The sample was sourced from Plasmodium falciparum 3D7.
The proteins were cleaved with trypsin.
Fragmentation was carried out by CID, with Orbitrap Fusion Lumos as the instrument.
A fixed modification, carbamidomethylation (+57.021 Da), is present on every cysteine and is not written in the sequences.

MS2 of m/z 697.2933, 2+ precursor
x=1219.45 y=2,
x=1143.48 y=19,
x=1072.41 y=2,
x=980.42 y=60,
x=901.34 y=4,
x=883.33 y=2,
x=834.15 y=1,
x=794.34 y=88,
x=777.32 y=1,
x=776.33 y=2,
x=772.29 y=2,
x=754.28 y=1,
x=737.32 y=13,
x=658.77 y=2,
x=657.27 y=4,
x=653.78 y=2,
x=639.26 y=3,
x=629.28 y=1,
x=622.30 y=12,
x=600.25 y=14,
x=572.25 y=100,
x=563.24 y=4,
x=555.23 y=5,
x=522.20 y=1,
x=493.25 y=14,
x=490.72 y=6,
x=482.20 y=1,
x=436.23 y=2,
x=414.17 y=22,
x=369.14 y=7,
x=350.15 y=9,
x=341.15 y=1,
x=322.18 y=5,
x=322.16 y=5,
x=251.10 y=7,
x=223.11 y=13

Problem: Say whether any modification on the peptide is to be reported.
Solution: Nope.

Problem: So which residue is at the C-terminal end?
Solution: Arginine (R).

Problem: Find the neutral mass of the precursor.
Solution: M = (m/z − 1.00728) × 2 = 1392.572 Da.

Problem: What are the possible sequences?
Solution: SYYWGDEGNFR - 99%

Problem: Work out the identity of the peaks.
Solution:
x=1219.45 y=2 ?,
x=1143.48 y=19 y9,
x=1072.41 y=2 b9,
x=980.42 y=60 y8,
x=901.34 y=4 b7,
x=883.33 y=2 b7-H2O,
x=834.15 y=1 ?,
x=794.34 y=88 y7,
x=777.32 y=1 y7-NH3,
x=776.33 y=2 y7-H2O,
x=772.29 y=2 b6,
x=754.28 y=1 b6-H2O,
x=737.32 y=13 y6,
x=658.77 y=2 ?,
x=657.27 y=4 b5,
x=653.78 y=2 y10++,
x=639.26 y=3 b5-H2O,
x=629.28 y=1 a5,
x=622.30 y=12 y5,
x=600.25 y=14 b4,
x=572.25 y=100 y9++,
x=563.24 y=4 y9-H2O++,
x=555.23 y=5 ?,
x=522.20 y=1 int YWGD,
x=493.25 y=14 y4,
x=490.72 y=6 y8++,
x=482.20 y=1 y8-NH3++,
x=436.23 y=2 y3,
x=414.17 y=22 b3,
x=369.14 y=7 ?,
x=350.15 y=9 int YW,
x=341.15 y=1 ?,
x=322.18 y=5 ?,
x=322.16 y=5 ?,
x=251.10 y=7 b2,
x=223.11 y=13 a2